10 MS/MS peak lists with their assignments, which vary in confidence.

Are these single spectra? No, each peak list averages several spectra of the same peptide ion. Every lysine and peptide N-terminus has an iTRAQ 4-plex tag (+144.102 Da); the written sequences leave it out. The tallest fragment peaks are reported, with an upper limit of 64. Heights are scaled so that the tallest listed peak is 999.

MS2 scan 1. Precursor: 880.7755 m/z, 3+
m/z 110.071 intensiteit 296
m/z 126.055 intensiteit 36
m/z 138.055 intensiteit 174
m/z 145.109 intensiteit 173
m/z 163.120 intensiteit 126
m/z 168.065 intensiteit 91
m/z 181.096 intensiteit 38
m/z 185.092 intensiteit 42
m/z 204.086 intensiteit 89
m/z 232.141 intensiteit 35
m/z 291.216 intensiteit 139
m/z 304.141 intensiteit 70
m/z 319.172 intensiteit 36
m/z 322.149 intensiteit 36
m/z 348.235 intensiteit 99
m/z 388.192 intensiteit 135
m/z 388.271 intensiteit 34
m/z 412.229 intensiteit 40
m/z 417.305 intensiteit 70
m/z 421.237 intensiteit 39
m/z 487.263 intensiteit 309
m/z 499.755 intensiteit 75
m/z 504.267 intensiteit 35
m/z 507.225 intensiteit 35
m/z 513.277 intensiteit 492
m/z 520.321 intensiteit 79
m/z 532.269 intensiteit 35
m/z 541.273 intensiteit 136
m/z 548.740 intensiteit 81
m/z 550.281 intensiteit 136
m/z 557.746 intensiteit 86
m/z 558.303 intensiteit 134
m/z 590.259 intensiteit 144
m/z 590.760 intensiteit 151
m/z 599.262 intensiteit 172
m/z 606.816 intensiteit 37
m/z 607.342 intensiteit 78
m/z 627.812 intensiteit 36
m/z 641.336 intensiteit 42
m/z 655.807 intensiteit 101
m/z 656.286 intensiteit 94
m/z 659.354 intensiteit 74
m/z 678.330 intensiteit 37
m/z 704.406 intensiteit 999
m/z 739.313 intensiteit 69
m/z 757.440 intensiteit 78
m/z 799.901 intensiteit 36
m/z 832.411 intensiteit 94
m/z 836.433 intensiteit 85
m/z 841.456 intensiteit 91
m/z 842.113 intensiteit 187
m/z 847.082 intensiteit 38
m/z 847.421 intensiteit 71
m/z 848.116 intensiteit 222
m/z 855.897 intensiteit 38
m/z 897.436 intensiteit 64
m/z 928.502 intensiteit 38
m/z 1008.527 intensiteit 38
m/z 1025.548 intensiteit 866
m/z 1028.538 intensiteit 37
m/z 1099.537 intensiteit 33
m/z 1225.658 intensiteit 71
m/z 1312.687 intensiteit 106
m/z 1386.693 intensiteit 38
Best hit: SSS[+79.9663]VATQQTTLSSIPSHPSTAGK
P(correct): 90%
Alternative assignments: SS[+79.9663]SVATQQTTLSSIPSHPSTAGK (confidence 5%)
The doubt is over which residue is modified.
Calculated mass: 2639.3047 Da
Intensity explained: 65%
Interpreted peaks (first sequence):
- imm H, 110.07
- whole tag, 145.11
- int. PS, 185.09
- b1, 232.14
- y1, 291.22
- int. PSH-H2O, 304.14
- b2, 319.17
- int. PSH, 322.15
- y2, 348.24
- b3-H3PO4, 388.19
- y7-H2O^2, 412.23
- y7^2, 421.24
- b4-H3PO4, 487.26
- y9-H2O^2, 504.27
- y9^2, 513.28
- y4, 520.32
- b5-H3PO4, 558.30
- y5, 607.34
- b5, 656.29
- b6-H3PO4, 659.35
- y6, 704.41
- b6-H2O, 739.31
- y7, 841.46
- prec-H3PO4^3, 848.12
- y8, 928.50
- y9-NH3, 1008.53
- y9, 1025.55
- y19^2, 1028.54
- y11, 1225.66
- y12, 1312.69

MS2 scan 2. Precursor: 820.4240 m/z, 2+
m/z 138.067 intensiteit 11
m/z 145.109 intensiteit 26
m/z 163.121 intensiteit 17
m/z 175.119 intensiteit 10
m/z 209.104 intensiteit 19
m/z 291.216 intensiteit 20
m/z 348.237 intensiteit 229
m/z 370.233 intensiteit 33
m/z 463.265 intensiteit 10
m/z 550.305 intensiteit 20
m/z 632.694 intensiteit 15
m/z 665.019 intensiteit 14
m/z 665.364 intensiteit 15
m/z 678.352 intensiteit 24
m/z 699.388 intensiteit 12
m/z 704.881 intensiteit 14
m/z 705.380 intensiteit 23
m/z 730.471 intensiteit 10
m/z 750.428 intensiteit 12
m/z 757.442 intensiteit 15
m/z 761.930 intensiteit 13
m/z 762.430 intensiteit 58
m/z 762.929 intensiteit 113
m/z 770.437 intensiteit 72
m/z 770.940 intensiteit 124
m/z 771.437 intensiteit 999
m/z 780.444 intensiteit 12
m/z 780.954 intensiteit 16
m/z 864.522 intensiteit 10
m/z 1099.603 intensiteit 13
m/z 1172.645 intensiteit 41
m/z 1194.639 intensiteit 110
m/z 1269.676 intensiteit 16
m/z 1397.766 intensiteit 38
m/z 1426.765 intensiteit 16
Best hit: S[+79.9663]RPLNAVSQDGK
P(correct): 99%
Calculated mass: 1638.8334 Da
Intensity explained: 68%
Interpreted peaks:
- whole tag, 145.11
- y1, 291.22
- y2, 348.24
- b2-H3PO4, 370.23
- y3, 463.27
- b4, 678.35
- prec-H3PO4^2, 771.44
- b7-H3PO4, 864.52
- y10, 1172.65
- b10-H3PO4, 1194.64

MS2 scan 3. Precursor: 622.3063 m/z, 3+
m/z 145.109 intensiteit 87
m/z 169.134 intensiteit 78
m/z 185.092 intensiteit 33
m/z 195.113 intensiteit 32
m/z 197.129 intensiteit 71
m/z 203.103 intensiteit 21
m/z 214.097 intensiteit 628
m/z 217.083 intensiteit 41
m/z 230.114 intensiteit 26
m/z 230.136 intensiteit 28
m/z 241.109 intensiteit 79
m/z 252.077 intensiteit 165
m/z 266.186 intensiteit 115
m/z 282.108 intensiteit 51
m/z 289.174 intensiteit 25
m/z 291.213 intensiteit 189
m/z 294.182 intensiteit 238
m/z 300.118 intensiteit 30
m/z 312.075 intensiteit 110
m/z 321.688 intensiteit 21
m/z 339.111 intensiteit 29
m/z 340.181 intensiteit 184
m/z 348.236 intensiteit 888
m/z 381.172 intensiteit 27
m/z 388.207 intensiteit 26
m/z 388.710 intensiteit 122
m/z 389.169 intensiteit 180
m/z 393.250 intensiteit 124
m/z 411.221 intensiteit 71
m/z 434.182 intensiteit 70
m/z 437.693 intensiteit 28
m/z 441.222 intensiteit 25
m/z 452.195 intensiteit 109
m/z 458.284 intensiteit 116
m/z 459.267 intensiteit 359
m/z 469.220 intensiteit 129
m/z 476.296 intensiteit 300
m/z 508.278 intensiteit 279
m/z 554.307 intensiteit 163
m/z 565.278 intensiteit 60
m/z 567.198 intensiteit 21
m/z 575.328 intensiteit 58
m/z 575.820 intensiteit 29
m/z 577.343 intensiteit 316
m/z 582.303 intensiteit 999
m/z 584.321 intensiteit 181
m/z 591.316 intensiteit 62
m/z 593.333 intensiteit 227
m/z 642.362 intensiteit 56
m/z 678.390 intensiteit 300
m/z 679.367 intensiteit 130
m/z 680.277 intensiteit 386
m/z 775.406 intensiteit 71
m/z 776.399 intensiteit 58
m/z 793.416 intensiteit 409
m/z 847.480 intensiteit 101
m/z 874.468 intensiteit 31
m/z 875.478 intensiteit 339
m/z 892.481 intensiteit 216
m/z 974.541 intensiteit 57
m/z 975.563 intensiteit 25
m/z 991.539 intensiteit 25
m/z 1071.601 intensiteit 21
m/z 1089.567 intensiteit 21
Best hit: GHSPSS[+79.9663]PVVDTTQGK
P(correct): 45%
Alternative assignments: GHS[+79.9663]PSSPVVDTTQGK (confidence 40%); GHSPS[+79.9663]SPVVDTTQGK (confidence 15%)
The doubt is over which residue is modified.
Interpreted peaks (first sequence):
- whole tag, 145.11
- int. PV-CO, 169.13
- int. SP, 185.09
- int. PV, 197.13
- int. TT, 203.10
- int. DT, 217.08
- int. TQ, 230.11
- y3-NH3^2, 230.14
- y4^2, 289.17
- y1, 291.21
- y2, 348.24
- y6-H2O^2, 388.21
- int. PVVD, 411.22
- y3-H2O, 458.28
- y3-NH3, 459.27
- y3, 476.30
- y4, 577.34
- y5, 678.39
- y6-H2O, 775.41
- y6-H2O isotope, 776.40
- y6, 793.42
- y7-H2O, 874.47
- y7, 892.48
- y8, 991.54

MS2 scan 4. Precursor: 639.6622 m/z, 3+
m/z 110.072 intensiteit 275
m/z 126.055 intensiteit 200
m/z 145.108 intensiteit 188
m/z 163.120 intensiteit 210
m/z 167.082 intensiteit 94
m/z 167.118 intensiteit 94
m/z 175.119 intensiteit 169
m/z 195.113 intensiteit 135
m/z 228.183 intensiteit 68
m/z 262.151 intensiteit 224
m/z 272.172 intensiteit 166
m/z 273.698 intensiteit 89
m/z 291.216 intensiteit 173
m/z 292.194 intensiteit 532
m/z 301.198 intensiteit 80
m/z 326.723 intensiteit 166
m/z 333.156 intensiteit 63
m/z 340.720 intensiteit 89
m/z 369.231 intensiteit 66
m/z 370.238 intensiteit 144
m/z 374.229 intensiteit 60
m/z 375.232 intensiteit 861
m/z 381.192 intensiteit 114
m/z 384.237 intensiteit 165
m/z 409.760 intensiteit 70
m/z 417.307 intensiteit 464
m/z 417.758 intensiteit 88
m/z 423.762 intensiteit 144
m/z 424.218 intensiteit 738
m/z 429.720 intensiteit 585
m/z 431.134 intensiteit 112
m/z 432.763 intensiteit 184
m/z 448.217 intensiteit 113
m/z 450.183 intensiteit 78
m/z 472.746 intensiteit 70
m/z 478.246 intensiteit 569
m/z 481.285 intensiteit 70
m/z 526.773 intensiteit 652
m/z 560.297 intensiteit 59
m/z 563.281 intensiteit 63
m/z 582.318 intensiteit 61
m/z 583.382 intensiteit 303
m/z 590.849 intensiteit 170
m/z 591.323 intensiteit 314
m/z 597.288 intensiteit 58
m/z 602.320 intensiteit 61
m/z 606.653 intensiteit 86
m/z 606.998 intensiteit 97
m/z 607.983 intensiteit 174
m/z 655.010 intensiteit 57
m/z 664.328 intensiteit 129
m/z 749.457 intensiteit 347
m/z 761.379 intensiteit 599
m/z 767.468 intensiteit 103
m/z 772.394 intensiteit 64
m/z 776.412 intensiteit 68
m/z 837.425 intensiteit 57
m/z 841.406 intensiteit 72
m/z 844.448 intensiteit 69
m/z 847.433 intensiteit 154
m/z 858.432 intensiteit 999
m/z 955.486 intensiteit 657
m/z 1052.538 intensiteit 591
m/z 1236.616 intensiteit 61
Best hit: KPS[+79.9663]PSPPPPTATESR
P(correct): 99%
Calculated mass: 1915.9648 Da
Intensity explained: 65%
Interpreted peaks:
- whole tag, 145.11
- int. PP-CO, 167.12
- y1, 175.12
- int. PP, 195.11
- y2, 262.15
- b3-H3PO4^2, 292.19
- b4-H3PO4^2, 340.72
- y7^2, 381.19
- b5-H3PO4^2, 384.24
- b1, 417.31
- b5-H2O^2, 424.22
- y8^2, 429.72
- b6-H3PO4^2, 432.76
- b6-H2O^2, 472.75
- y9^2, 478.25
- b7-H3PO4^2, 481.29
- y10^2, 526.77
- y5, 563.28
- b3-H3PO4, 583.38
- int. PPTATE, 597.29
- prec-H3PO4^3, 607.00
- y6, 664.33
- y7, 761.38
- b5-H3PO4, 767.47
- y8-NH3, 841.41
- b5-H2O, 847.43
- y8, 858.43
- y9, 955.49
- y10, 1052.54
- y12, 1236.62

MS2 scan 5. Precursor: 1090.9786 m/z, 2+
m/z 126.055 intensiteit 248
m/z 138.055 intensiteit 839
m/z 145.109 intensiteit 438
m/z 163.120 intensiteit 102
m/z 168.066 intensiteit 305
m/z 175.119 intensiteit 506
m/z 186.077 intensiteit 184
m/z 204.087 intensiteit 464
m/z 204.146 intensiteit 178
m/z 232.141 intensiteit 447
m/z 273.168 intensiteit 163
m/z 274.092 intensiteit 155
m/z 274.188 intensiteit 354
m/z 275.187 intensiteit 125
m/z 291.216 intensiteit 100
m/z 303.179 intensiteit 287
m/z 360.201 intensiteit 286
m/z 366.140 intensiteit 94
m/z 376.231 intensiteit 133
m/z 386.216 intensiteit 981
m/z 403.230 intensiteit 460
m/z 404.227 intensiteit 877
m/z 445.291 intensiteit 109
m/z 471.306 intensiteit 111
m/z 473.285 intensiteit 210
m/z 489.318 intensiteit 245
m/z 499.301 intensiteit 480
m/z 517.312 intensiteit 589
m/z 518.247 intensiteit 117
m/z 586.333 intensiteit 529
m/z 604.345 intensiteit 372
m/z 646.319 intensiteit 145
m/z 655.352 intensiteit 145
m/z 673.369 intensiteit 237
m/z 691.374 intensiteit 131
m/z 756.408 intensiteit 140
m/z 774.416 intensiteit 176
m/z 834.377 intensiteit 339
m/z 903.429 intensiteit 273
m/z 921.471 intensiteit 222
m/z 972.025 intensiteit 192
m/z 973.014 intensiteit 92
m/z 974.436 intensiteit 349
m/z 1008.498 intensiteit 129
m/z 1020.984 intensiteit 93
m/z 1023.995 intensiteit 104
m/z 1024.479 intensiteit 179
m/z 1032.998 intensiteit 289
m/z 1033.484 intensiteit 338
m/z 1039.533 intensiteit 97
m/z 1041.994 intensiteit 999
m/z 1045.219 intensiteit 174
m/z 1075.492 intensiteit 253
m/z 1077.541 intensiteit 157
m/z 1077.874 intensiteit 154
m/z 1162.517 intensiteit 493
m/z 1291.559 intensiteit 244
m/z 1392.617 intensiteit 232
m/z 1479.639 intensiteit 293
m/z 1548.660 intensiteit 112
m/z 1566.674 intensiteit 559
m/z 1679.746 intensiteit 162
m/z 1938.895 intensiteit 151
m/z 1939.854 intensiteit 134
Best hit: SATLSSTESTAS[+79.9663]GMQDEVR
P(correct): 95%
Calculated mass: 2179.9426 Da
Intensity explained: 65%
Interpreted peaks:
- whole tag, 145.11
- y1, 175.12
- a1, 204.15
- b1, 232.14
- y2, 274.19
- a2, 275.19
- b2, 303.18
- a3, 376.23
- b3-H2O, 386.22
- y3, 403.23
- b3, 404.23
- a4, 489.32
- b4-H2O, 499.30
- b4, 517.31
- b5-H2O, 586.33
- b5, 604.35
- y5, 646.32
- b6-H2O, 673.37
- b6, 691.37
- b7-H2O, 774.42
- y7, 834.38
- b8, 921.47
- y9-H3PO4, 974.44
- b9, 1008.50
- prec-H3PO4^2, 1041.99
- y10-H3PO4, 1075.49
- y11-H3PO4, 1162.52
- y12-H3PO4, 1291.56
- y13-H3PO4, 1392.62
- y14-H3PO4, 1479.64
- y15-H3PO4, 1566.67
- y16-H3PO4, 1679.75

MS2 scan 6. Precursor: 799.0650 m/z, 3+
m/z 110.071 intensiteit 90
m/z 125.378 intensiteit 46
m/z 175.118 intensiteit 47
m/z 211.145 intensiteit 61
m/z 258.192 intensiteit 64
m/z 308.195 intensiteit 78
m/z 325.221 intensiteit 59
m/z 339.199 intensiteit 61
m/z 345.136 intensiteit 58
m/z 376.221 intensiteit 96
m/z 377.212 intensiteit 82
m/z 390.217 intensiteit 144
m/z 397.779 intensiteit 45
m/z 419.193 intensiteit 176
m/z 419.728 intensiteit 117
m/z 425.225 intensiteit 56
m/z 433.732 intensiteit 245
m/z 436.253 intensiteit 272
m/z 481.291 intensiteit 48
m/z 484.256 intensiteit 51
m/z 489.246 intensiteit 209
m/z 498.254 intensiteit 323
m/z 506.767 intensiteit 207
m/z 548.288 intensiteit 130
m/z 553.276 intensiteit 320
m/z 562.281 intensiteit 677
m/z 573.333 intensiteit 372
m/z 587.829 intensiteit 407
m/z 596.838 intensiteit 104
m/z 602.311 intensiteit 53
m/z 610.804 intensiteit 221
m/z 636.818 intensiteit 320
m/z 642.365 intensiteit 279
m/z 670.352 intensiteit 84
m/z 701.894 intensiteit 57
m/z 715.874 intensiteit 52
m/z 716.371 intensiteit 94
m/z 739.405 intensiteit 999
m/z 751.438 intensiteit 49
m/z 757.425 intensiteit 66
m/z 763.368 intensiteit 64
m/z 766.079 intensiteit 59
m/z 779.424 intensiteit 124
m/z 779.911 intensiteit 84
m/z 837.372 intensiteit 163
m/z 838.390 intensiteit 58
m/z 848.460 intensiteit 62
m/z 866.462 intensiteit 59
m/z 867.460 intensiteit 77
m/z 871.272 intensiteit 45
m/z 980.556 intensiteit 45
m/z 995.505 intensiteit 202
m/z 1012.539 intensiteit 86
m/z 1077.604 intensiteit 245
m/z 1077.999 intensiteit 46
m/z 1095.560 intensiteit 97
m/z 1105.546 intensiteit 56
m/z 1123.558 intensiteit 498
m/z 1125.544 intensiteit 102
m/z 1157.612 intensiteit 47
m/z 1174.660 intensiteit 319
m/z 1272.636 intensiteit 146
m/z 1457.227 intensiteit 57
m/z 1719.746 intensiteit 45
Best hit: FRYQVLS[+79.9663]GPQET[+79.9663]LRQLR
P(correct): 90%
Calculated mass: 2394.1732 Da
Intensity explained: 59%
Interpreted peaks:
- y1, 175.12
- b5^2, 419.73
- y6-NH3^2, 425.23
- y6^2, 433.73
- y7-H2O^2, 489.25
- y7^2, 498.25
- y8-H2O^2, 553.28
- y8^2, 562.28
- b9-H3PO4^2, 587.83
- y9-NH3^2, 602.31
- y9^2, 610.80
- b9^2, 636.82
- b11-H3PO4^2, 716.37
- b4, 739.41
- y13-H3PO4^2, 779.91
- y6-H2O, 848.46
- y6, 866.46
- y7, 995.51
- b8-H3PO4, 1077.60
- y8-H2O, 1105.55
- y8, 1123.56
- b9-H3PO4, 1174.66
- b9, 1272.64

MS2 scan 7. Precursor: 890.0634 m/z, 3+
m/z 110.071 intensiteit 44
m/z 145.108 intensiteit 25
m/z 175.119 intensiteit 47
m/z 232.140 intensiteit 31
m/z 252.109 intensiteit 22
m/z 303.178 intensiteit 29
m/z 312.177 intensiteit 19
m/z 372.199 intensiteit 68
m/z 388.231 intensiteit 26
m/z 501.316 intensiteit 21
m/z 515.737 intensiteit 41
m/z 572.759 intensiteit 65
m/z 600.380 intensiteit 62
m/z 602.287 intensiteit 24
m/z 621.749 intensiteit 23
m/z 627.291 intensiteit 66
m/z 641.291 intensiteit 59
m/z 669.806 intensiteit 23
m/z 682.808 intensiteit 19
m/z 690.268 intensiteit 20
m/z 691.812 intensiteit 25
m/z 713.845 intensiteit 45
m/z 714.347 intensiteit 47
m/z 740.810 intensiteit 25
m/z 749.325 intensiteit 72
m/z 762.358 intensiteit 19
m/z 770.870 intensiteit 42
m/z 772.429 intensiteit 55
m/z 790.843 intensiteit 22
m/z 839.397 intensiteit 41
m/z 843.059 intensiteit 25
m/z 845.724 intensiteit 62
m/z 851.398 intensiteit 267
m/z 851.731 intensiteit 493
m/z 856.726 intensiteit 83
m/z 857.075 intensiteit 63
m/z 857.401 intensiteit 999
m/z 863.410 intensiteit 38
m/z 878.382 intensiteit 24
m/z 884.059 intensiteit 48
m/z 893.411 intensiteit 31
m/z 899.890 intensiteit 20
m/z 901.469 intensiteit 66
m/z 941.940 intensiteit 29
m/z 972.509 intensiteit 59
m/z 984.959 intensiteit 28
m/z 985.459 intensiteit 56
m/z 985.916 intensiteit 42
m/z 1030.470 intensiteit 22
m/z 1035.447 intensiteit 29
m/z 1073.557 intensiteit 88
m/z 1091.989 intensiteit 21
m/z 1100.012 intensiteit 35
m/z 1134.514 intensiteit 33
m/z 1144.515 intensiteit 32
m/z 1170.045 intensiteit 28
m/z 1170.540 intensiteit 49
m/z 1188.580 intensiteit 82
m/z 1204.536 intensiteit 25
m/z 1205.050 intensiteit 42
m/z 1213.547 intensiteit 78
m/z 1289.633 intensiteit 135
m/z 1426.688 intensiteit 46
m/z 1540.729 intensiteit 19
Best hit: SAS[+79.9663]TESGFHNHTDTAEGDVLAAAR
P(correct): 95%
Calculated mass: 2667.1684 Da
Intensity explained: 68%
Interpreted peaks:
- imm H, 110.07
- whole tag, 145.11
- y1, 175.12
- b1, 232.14
- int. HN, 252.11
- b2, 303.18
- b3-H3PO4, 372.20
- y4, 388.23
- y5, 501.32
- b9-H3PO4^2, 515.74
- b10-H3PO4^2, 572.76
- y6, 600.38
- b5-H3PO4, 602.29
- b10^2, 621.75
- b11-H3PO4^2, 641.29
- b11^2, 690.27
- b12-H3PO4^2, 691.81
- y14^2, 713.85
- y14^2 isotope, 714.35
- b12^2, 740.81
- b13-H3PO4^2, 749.33
- y15-NH3^2, 762.36
- y15^2, 770.87
- y8, 772.43
- y16^2, 839.40
- prec-H3PO4^3, 857.40
- prec-H2O^3, 884.06
- b8-H3PO4, 893.41
- b16-H3PO4^2, 899.89
- y9, 901.47
- y10, 972.51
- y19^2, 984.96
- y19^2 isotope, 985.46
- b18-H3PO4^2, 985.92
- b9-H3PO4, 1030.47
- b19-H3PO4^2, 1035.45
- y11, 1073.56
- b20-H3PO4^2, 1091.99
- y21^2, 1100.01
- y22-H3PO4^2, 1134.51
- b10-H3PO4, 1144.52
- y23-H3PO4^2, 1170.05
- y23-H3PO4^2 isotope, 1170.54
- y12, 1188.58
- y13, 1289.63
- y14, 1426.69
- y15, 1540.73

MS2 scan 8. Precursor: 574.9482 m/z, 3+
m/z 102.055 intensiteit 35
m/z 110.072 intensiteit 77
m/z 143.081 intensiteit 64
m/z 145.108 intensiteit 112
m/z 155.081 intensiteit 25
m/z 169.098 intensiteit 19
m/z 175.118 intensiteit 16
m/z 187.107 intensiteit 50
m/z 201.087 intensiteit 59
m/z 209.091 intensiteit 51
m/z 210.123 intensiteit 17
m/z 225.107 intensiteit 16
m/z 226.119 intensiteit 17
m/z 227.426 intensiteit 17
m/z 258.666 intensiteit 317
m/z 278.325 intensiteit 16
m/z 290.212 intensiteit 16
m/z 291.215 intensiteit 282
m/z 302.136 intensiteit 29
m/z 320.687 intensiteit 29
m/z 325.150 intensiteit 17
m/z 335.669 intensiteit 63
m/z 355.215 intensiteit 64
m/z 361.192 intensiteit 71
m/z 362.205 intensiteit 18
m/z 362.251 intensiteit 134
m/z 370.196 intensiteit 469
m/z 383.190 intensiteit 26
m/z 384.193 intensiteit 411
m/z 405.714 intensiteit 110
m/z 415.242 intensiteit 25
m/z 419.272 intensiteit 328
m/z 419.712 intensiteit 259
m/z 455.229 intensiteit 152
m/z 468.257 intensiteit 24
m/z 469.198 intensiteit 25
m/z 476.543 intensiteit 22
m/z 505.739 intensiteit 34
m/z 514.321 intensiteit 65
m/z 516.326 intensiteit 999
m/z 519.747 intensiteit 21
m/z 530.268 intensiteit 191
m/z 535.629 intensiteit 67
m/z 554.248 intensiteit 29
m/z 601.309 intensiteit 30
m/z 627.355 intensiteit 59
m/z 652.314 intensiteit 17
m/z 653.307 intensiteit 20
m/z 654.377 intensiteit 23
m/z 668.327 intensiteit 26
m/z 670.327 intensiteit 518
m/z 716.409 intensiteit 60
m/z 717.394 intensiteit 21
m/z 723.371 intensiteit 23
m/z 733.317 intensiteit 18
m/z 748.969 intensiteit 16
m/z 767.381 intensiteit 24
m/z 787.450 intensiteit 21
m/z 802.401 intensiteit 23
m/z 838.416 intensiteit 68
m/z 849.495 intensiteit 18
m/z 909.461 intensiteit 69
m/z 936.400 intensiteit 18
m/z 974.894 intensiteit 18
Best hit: VNGDAS[+79.9663]PAAAEPGAK
P(correct): 99%
Calculated mass: 1721.8229 Da
Intensity explained: 58%
Interpreted peaks:
- imm E, 102.06
- int. AA, 143.08
- whole tag, 145.11
- int. PG, 155.08
- int. PA, 169.10
- int. AE, 201.09
- int. PGA, 226.12
- y4^2, 258.67
- y1, 291.22
- y2, 362.25
- b3, 415.24
- y3, 419.27
- y4, 516.33
- b4, 530.27
- b5, 601.31
- y5-H2O, 627.36
- b6-H3PO4, 670.33
- y6, 716.41
- b7-H3PO4, 767.38
- y7, 787.45
- b8-H3PO4, 838.42
- b9-H3PO4, 909.46
- b8, 936.40

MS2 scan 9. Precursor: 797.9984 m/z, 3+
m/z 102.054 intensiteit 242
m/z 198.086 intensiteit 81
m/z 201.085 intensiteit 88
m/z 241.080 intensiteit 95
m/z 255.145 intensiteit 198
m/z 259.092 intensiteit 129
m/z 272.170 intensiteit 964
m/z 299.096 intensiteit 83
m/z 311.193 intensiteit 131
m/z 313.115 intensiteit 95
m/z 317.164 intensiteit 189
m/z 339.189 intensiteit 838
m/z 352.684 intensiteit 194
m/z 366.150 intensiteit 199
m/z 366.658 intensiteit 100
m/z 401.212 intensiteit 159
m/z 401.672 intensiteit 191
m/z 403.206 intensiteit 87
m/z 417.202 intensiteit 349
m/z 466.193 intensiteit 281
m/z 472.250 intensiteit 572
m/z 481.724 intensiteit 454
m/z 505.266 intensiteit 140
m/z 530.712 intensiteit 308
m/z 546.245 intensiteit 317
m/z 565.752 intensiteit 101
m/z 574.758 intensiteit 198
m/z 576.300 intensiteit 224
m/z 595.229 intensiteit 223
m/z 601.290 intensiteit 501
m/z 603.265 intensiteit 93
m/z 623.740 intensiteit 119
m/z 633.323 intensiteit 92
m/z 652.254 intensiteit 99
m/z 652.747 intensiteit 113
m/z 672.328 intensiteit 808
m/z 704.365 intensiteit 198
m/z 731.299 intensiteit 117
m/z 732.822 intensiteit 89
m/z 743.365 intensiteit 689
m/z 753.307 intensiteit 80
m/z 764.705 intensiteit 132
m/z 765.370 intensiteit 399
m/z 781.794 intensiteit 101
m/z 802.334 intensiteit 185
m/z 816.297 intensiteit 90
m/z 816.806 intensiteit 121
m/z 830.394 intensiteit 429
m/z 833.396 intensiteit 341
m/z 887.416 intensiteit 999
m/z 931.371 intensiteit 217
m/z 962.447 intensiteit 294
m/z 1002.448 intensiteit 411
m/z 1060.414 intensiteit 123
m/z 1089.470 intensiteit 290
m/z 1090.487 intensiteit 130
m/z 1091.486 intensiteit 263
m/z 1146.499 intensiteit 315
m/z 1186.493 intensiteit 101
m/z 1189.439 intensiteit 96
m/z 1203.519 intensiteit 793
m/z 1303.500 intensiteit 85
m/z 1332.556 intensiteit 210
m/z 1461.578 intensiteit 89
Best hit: GHPS[+79.9663]AGAEEEGGSDGSAAEAEPR
P(correct): 99%
Calculated mass: 2390.9734 Da
Intensity explained: 92%
Interpreted peaks:
- imm E, 102.05
- int. AE, 201.09
- int. EE-H2O, 241.08
- y2-NH3, 255.15
- int. EE, 259.09
- y2, 272.17
- a2, 311.19
- b6-H3PO4^2, 317.16
- b2, 339.19
- b7-H3PO4^2, 352.68
- b6^2, 366.15
- b6^2 isotope, 366.66
- y3, 401.21
- b7^2, 401.67
- b8-H3PO4^2, 417.20
- b8^2, 466.19
- y4, 472.25
- b9-H3PO4^2, 481.72
- b4-H3PO4, 505.27
- b9^2, 530.71
- b10-H3PO4^2, 546.25
- b11-H3PO4^2, 574.76
- b5-H3PO4, 576.30
- b10^2, 595.23
- y5, 601.29
- b11^2, 623.74
- b6-H3PO4, 633.32
- b12^2, 652.25
- b12^2 isotope, 652.75
- y6, 672.33
- b7-H3PO4, 704.37
- b6, 731.30
- y7, 743.37
- b15^2, 781.79
- b7, 802.33
- b16-H2O^2, 816.30
- b16-H2O^2 isotope, 816.81
- y8, 830.39
- b8-H3PO4, 833.40
- y9, 887.42
- b8, 931.37
- b9-H3PO4, 962.45
- y10, 1002.45
- b9, 1060.41
- y11, 1089.47
- y11 isotope, 1090.49
- b10-H3PO4, 1091.49
- y12, 1146.50
- y13-NH3, 1186.49
- b10, 1189.44
- y13, 1203.52
- b12, 1303.50
- y14, 1332.56
- y15, 1461.58

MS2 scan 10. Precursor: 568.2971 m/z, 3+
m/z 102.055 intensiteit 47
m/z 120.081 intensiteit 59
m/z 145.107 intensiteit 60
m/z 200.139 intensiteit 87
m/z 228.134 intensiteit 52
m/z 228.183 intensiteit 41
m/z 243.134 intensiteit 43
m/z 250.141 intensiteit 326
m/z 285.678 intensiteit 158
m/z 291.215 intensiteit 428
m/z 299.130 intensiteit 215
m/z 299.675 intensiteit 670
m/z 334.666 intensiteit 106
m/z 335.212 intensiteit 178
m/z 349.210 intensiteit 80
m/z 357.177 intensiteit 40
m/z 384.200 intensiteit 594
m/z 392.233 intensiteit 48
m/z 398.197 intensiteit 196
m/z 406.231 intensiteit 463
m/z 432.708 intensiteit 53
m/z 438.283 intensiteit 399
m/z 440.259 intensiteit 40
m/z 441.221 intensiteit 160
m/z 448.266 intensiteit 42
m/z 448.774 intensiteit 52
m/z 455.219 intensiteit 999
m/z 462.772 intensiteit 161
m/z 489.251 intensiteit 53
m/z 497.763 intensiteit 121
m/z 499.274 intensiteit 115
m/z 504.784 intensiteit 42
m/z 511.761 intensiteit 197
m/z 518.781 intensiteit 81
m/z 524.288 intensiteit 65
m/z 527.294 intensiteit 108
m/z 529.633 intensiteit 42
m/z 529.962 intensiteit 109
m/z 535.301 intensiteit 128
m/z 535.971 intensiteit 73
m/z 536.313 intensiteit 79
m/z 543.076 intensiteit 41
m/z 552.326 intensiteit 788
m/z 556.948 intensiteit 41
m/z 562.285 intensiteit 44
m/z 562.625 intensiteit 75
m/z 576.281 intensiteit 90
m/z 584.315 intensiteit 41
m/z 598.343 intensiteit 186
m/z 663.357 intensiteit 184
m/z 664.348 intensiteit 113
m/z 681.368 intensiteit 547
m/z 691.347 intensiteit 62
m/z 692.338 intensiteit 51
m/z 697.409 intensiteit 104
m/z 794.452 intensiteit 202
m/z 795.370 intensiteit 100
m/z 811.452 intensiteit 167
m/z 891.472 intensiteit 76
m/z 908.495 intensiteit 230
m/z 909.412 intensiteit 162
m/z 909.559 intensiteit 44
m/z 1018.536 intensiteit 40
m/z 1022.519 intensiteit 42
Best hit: RES[+79.9663]VVNLENFK
P(correct): 99%
Calculated mass: 1701.8695 Da
Intensity explained: 75%
Interpreted peaks:
- imm E, 102.06
- imm F, 120.08
- whole tag, 145.11
- int. NL-CO, 200.14
- int. NL, 228.13
- int. LE, 243.13
- b3-H3PO4^2, 250.14
- y1, 291.22
- b3^2, 299.13
- b4-H3PO4^2, 299.68
- b5-H3PO4^2, 349.21
- int. NLE, 357.18
- b5^2, 398.20
- b6-H3PO4^2, 406.23
- y2, 438.28
- b6^2, 455.22
- b7-H3PO4^2, 462.77
- b3-H3PO4, 499.27
- b7^2, 511.76
- b8-H3PO4^2, 527.29
- y3-NH3, 535.30
- y3-NH3 isotope, 536.31
- y3, 552.33
- prec-NH3^3, 562.63
- b8^2, 576.28
- b9-H3PO4^2, 584.32
- b4-H3PO4, 598.34
- y4-H2O, 663.36
- y4-NH3, 664.35
- y4, 681.37
- b5-H3PO4, 697.41
- y5, 794.45
- b6-H3PO4, 811.45
- y6-NH3, 891.47
- y6, 908.50
- b7, 1022.52

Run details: Sample origin: Mus musculus. How were the ions fragmented? By HCD.